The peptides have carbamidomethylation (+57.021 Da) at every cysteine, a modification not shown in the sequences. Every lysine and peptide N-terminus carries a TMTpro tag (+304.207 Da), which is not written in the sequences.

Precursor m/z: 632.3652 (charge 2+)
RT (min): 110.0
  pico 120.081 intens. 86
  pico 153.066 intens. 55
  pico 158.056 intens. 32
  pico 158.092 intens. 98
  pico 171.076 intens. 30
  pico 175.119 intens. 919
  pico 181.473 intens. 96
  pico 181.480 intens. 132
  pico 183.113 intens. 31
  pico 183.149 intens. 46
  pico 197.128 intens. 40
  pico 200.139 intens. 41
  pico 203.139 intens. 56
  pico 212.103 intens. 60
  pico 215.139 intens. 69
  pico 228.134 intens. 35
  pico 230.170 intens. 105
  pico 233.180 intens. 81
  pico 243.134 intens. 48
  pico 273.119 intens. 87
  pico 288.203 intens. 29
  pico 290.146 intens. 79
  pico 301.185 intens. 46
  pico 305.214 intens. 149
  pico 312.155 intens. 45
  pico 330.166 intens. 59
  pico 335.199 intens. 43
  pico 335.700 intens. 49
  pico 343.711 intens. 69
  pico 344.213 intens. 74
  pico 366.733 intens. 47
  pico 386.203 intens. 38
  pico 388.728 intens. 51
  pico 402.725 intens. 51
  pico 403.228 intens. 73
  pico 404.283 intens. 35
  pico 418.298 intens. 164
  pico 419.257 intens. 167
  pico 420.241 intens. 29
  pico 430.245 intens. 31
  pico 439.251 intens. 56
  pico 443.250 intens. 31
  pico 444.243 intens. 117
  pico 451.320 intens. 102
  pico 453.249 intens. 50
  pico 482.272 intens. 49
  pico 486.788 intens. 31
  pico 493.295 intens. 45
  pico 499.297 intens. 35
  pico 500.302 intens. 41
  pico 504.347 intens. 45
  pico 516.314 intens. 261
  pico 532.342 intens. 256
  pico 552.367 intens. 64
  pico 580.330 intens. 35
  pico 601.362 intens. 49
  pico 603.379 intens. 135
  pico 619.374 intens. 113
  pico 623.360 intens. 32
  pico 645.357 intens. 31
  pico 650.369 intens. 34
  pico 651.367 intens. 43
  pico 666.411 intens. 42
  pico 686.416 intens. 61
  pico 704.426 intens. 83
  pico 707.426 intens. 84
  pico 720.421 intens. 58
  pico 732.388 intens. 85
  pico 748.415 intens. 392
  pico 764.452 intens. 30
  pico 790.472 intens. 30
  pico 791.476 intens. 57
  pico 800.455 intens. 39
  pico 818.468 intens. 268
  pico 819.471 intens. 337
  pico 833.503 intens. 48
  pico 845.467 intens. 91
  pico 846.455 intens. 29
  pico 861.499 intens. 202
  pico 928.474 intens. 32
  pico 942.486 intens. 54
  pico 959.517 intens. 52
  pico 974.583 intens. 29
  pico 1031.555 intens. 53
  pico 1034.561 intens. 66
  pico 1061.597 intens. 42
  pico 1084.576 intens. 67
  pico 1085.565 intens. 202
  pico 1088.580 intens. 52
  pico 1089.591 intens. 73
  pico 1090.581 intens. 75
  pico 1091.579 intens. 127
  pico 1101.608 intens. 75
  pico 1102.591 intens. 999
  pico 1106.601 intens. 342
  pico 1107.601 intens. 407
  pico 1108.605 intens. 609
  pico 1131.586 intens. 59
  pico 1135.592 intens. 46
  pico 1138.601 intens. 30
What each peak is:
y1-NH3	158.092
y1	175.119
y2-NH3	273.119
y2	290.146
whole tag	305.214
internal LSE-H2O	312.155
internal LSE	330.166
y3-NH3	386.203
y3	403.228
b1	419.257
internal LSEL	443.250
a2	504.347
y4	516.314
b2	532.342
b3-H2O	601.362
b3	619.374
prec-H2O(2+)	623.360
y5	645.357
a4	720.421
y6	732.388
b4	748.415
a5	833.503
y7	845.467
b5	861.499
b6	974.583
Putative IDs:
1. NLSELIDR	0.99
Modified residues: only the fixed ones | Chemical formula: C48[13C]7H95N13[15N]2O18 | Calculated mass: 1262.7155 Da | Share of listed intensity explained: 33% | Protein: Vacuolar protein sorting-associated protein 53 homolog (Vps53, Q8CCB4) | Position in protein: 439-446 | Organism: Mus musculus | Order taken from the database: none

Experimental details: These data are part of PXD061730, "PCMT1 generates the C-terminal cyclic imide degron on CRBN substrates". Species in the dataset: Homo sapiens and Mus musculus. Protease for the digest: trypsin. MS/MS on Orbitrap Eclipse, fragmentation by HCD.